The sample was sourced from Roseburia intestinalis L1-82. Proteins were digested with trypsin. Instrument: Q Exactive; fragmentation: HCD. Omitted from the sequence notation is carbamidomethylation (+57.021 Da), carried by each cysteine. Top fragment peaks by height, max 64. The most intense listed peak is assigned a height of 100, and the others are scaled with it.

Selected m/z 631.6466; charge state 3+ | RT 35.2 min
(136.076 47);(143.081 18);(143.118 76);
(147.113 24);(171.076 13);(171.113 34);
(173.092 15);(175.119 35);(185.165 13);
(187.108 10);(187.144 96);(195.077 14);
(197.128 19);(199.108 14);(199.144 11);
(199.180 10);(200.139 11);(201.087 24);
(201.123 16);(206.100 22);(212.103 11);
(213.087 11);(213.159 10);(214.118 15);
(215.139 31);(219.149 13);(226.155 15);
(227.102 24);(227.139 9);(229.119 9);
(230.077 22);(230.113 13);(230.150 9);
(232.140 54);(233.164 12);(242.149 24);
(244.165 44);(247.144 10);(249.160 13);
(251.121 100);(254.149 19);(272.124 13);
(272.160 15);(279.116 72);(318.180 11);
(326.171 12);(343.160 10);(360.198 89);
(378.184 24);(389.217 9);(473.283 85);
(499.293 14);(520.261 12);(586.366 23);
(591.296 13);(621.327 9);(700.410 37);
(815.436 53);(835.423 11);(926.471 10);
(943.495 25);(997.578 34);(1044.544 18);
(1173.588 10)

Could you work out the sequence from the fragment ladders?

The precursor appears at m/z 631.6466 with charge 3+; its neutral mass is 1891.918 Da.

y series, C-terminal residue first, counted from water plus a proton (19.018):
y1 175.119: +156.101 = R
y2 232.140: +57.021 = G
y3 360.198: +128.058 = Q
y4 473.283: +113.085 = L/I
y5 586.366: +113.083 = L/I
y6 700.410: +114.044 = N
y7 815.436: +115.026 = D
y8 943.495: +128.059 = Q
y9 1044.544: +101.049 = T
y10 1173.588: +129.044 = E
Last y -> MH+ (whole peptide): 719.34 = a stretch that the mass alone does not identify

b series, reading in from the N-terminus, initial value a proton (1.007):
b2 279.116: +278.109 = a gap (could be D + Y, or F + M, in either order)
b3 378.184: +99.068 = V
b5 520.261: +142.077 = tentatively A + A
b6 591.296: +71.035 = A

b 591.296 plus y 1173.588 differs from the neutral mass plus two protons by 129.05 = E

Putting the steps together: <278.109>V<142.077>AEETQDNLLQGR. This is not a full sequence. L stands for leucine or isoleucine, which have the same mass.

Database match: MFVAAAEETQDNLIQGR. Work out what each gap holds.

278.109: MF, 278.109 by calculation
142.077: AA, 142.074 by calculation
Peptide mass: 1891.910 Da (calculated).

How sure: very strong, 99%
Peak identities: int. AA = 143.081 | int. VA-28 = 143.118 | int. VA = 171.113 | int. AE-28 = 173.092 | y1 = 175.119 | int. AE = 201.087 | int. TQ-18 = 212.103 | int. AAA = 214.118 | int. FV-28 = 219.149 | int. DN = 230.077 | int. TQ = 230.113 | y2 = 232.140 | int. IQ = 242.149 | int. FV = 247.144 | a2 = 251.121 | int. AAE = 272.124 | b2 = 279.116 | int. FVA = 318.180 | int. DNL = 343.160 | y3 = 360.198 | b3 = 378.184 | int. FVAA = 389.217 | y4 = 473.283 | b5 = 520.261 | y5 = 586.366 | b6 = 591.296 | y6 = 700.410 | y7 = 815.436 | y8-17 = 926.471 | y8 = 943.495 | y9 = 1044.544 | y10 = 1173.588